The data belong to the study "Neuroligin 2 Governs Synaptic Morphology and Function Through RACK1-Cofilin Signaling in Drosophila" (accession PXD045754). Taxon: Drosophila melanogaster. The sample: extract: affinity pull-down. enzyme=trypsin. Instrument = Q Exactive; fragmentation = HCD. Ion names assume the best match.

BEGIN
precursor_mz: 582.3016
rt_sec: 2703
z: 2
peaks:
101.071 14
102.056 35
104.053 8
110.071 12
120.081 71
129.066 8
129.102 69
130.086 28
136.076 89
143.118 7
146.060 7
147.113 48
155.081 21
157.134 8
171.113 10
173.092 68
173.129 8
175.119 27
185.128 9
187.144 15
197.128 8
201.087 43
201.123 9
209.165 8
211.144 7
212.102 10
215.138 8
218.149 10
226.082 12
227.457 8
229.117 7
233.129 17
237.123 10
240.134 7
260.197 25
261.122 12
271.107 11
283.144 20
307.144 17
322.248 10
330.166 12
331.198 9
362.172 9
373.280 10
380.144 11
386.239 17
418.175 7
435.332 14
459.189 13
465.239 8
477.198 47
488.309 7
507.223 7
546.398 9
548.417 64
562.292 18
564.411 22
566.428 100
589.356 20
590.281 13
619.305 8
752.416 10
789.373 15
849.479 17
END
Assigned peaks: 147.113: y1; 260.197: y2; 373.280: y3; 488.309: y4; 589.356: y5; 752.416: y6; 849.479: y7; 201.087: b2; 129.102: y1-H2O; 130.086: y1-NH3; 173.092: a2; 330.166: internal-TDI; 362.172: internal-PYT; 380.144: internal-YTD; 477.198: internal-PYTD; 590.281: internal-PYTDI; 102.056: immonium E; 136.076: immonium Y
Ranked matches:
1. AENPYTDIIK (almost certain)
Modifications: none; Chemical formula: C52H82N12O18; Calculated monoisotopic mass: 1162.5870 Da; Precursor mass error: +1.4 ppm; Explained intensity: 44%; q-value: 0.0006; Order not shown by the fragments: A1-E2